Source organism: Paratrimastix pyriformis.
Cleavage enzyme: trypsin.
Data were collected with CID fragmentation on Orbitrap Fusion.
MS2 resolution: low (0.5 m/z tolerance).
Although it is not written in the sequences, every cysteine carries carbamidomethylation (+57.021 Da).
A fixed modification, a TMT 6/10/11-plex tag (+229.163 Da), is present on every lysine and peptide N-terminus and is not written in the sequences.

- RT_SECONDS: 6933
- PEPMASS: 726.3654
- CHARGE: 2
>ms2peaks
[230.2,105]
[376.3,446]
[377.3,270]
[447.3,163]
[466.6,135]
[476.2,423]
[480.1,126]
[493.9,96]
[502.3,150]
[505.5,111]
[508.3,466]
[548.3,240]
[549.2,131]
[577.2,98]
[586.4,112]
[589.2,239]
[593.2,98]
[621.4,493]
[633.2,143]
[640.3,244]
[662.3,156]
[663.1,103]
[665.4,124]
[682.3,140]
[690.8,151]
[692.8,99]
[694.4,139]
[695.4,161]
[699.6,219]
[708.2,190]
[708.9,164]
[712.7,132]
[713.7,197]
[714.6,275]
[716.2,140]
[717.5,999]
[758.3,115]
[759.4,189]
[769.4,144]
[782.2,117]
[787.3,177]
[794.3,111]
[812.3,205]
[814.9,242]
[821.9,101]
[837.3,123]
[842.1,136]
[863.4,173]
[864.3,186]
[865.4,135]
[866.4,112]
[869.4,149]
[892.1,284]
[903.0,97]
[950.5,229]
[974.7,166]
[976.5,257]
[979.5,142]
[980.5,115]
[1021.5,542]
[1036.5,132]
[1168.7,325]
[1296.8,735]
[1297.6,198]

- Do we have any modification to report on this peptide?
  No, nothing to report.

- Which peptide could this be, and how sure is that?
  MDLPTYAFQH, 99%

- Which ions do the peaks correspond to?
  502.3	y4
665.4	y5
863.4	y7
976.5	y8
476.2	b2
589.2	b3
787.3	b5
950.5	b6
1021.5	b7
1168.7	b8
1296.8	b9
769.4	b5-H2O
717.5	precursor-H2O^2+
1297.6	b9 13C